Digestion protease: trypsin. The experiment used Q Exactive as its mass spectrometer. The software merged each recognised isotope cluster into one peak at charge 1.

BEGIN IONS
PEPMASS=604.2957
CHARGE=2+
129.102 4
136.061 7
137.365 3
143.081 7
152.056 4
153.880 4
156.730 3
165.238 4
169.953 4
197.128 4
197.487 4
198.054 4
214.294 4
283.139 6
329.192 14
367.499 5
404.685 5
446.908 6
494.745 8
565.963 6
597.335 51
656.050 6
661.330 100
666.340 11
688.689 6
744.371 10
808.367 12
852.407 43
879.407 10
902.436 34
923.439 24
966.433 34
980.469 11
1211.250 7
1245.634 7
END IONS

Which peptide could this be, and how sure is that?
AAVSAM[Oxidation]PELM[Oxidation]R, probability 0.99

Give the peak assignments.
661.330,y5
808.367,y6
404.685,y6++
879.407,y7
966.433,y8
143.081,b2
597.335,y5-CH4SO
744.371,y6-CH4SO
902.436,y8-CH4SO

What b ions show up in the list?
b2.

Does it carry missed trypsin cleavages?
Zero.